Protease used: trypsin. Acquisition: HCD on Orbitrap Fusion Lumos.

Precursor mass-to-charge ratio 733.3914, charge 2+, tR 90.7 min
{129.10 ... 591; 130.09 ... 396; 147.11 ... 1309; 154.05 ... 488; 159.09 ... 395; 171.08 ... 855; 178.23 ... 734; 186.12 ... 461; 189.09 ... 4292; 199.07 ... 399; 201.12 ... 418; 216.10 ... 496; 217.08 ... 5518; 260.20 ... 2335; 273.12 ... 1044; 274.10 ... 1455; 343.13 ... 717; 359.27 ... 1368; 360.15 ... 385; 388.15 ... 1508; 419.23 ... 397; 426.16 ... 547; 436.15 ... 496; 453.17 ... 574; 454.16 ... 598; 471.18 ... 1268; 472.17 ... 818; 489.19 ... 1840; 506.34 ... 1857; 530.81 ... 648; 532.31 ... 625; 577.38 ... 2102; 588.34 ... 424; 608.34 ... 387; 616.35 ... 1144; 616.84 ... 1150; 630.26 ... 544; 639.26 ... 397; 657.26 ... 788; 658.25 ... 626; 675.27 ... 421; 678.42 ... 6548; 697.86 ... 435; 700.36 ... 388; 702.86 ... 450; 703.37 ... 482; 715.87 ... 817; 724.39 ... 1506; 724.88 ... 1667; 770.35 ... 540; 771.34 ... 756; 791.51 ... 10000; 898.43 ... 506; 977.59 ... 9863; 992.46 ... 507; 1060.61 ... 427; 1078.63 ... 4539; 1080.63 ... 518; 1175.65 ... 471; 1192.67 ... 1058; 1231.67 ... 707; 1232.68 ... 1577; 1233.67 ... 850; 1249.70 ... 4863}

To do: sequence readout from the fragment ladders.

The neutral mass of the precursor (m/z 733.3914, 2+) is 1464.768 Da.

y ladder as read from the C-terminus, with water plus a proton (19.018) as the base:
y1 147.11: +128.09 = K
y2 260.20: +113.09 = L/I
y3 359.27: +99.07 = V
y4 506.34: +147.07 = F
y5 577.38: +71.04 = A
y6 678.42: +101.04 = T
y7 791.51: +113.09 = L/I
y8 977.59: +186.08 = W
y9 1078.63: +101.04 = T
y10 1192.67: +114.04 = N
y11 1249.70: +57.03 = G
Subtract the last y ion from the whole peptide (MH+): 216.08 = a gap that could be D + T, or E + S

Start at 1.007 (a proton) and follow the b series from the N-terminus:
b2 217.08: +216.07 = a gap that could be D + T, or E + S
b3 274.10: +57.02 = G
b4 388.15: +114.05 = N
b5 489.19: +101.04 = T
b6 675.27: +186.08 = W

Putting the steps together: [216.07]GNTWLTAFVLK. This is not a full sequence. L stands for leucine or isoleucine, which have the same mass.

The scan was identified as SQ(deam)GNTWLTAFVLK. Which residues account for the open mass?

216.07 = SQ(deam) (calculated 216.075)
The whole peptide comes to 1464.761 Da, against 1464.768 measured.

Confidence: probable
Fragment ions: 129.10 is y1-H2O+; 130.09 is y1-NH3+; 147.11 is y1+; 159.09 is immonium W; 189.09 is a2+; 199.07 is b2-H2O+; 216.10 is int(NT); 217.08 is b2+; 260.20 is y2+; 273.12 is int(GNT); 274.10 is b3+; 359.27 is y3+; 360.15 is a4+; 388.15 is b4+; 419.23 is int(TAFV); 471.18 is b5-H2O+; 472.17 is b5-NH3+; 489.19 is b5+; 506.34 is y4+; 530.81 is y9-H2O++; 577.38 is y5+; 588.34 is y10-NH3++; 616.35 is y11-H2O++; 616.84 is y11-NH3++; 657.26 is b6-H2O+; 658.25 is b6-NH3+; 675.27 is b6+; 678.42 is y6+; 724.39 is parent-H2O++; 724.88 is parent-NH3++; 770.35 is b7-H2O+; 771.34 is b7-NH3+; 791.51 is y7+; 977.59 is y8+; 1060.61 is y9-H2O+; 1078.63 is y9+; 1175.65 is y10-NH3+; 1192.67 is y10+; 1231.67 is y11-H2O+; 1232.68 is y11-NH3+; 1249.70 is y11+